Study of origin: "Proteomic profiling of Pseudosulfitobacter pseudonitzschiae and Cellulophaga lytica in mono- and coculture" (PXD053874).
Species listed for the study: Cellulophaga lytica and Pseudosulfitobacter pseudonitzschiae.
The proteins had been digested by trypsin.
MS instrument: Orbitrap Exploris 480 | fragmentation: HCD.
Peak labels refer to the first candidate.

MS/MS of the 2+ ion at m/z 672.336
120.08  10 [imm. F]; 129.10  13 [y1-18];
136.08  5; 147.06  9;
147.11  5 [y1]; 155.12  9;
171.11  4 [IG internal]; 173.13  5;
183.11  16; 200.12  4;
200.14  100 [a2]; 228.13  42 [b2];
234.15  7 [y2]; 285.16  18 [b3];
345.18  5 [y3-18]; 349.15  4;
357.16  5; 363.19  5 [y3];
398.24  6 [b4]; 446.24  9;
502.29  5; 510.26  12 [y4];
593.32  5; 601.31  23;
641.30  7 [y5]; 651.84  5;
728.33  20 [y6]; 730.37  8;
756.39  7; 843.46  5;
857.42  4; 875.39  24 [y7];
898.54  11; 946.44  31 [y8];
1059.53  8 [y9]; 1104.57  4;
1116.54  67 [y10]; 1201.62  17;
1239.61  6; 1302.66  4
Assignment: NIGLAFSMFESK (99%)
Elemental formula: C61H94N14O18S; Matched intensity: 69%; Protein's organism: Cellulophaga lytica; Order not shown by the fragments: N1-I2